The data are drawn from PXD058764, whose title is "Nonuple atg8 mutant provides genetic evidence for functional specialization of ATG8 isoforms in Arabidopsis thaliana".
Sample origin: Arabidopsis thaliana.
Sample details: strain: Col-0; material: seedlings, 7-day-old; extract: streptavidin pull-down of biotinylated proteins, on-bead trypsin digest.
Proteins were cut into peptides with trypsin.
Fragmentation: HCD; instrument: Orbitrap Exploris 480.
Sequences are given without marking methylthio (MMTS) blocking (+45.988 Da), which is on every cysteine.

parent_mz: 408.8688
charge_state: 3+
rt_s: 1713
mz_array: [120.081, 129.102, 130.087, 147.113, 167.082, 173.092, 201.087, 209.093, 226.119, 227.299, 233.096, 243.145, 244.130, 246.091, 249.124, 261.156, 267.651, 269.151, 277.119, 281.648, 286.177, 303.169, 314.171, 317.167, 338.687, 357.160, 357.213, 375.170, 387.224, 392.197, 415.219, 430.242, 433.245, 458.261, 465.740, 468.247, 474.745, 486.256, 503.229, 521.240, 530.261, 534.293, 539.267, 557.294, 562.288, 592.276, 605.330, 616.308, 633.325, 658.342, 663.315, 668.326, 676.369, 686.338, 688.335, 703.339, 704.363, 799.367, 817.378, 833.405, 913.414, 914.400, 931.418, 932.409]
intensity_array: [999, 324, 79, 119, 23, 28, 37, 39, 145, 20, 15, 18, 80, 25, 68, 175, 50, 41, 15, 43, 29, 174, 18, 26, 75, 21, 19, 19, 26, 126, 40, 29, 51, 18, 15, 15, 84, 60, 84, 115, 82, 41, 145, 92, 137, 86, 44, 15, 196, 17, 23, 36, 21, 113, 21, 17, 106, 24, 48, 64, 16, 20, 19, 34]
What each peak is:
mz,ion
147.113,y1
817.378,y7
539.267,y9^2+
261.156,b2
129.102,y1-H2O
130.087,y1-NH3
799.367,y7-H2O
530.261,y9-H2O^2+
243.145,b2-H2O
592.276,b5-H2O
663.315,b6-H2O
120.081,imm F
Putative peptide: FIFDSAFSYK
ID confidence: good
Not ruled out: none close
Modifications: none; Formula: C61H81N11O16; Error: -1.4 ppm; Explained intensity: 44%; Bonds covered: 4 of 9; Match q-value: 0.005